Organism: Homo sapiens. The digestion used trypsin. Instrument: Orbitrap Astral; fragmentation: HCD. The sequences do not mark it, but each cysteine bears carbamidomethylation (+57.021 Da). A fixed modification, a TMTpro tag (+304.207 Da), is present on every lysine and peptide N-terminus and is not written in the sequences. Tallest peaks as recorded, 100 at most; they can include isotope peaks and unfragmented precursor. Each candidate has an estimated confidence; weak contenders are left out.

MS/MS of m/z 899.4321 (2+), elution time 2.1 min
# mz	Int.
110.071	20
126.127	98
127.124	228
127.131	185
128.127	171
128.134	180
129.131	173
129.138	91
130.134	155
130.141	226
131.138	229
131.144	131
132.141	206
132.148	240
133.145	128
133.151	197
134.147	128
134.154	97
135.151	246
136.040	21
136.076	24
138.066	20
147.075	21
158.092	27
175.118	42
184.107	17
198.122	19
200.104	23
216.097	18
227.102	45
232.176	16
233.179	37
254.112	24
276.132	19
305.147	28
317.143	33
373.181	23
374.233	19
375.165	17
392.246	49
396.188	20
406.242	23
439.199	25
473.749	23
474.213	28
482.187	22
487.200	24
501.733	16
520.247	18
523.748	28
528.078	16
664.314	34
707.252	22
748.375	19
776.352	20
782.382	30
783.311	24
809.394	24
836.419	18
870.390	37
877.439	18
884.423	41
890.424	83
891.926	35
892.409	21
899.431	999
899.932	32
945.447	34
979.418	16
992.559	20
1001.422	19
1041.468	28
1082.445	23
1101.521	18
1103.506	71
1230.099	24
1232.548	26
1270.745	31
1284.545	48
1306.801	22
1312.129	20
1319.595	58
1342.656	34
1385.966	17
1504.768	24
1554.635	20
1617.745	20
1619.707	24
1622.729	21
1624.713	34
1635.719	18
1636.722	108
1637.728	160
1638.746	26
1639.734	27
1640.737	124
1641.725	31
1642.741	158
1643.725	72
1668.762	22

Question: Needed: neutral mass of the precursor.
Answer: It comes to 1796.850 Da, via (m/z − 1.00728) × 2.

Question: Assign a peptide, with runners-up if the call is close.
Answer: {"SSSESYTQSFQSR": "99%"}

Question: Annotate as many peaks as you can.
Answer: 126.127 -> reporter ion | 127.124 -> reporter ion | 127.131 -> reporter ion | 128.127 -> reporter ion | 128.134 -> reporter ion | 129.131 -> reporter ion | 129.138 -> reporter ion | 130.134 -> reporter ion | 130.141 -> reporter ion | 131.138 -> reporter ion | 131.144 -> reporter ion | 132.141 -> reporter ion | 132.148 -> reporter ion | 133.145 -> reporter ion | 133.151 -> reporter ion | 134.147 -> reporter ion | 134.154 -> reporter ion | 135.151 -> reporter ion | 136.076 -> immonium Y | 158.092 -> y1-NH3+ | 175.118 -> y1+ | 373.181 -> y3-NH3+ | 392.246 -> b1+ | 520.247 -> y4-NH3+ | 782.382 -> b5+ | 890.424 -> precursor-H2O++ | 899.431 -> precursor++ | 899.932 -> precursor++ 13C | 945.447 -> b6+ | 1103.506 -> y9+ | 1232.548 -> y10+ | 1319.595 -> y11+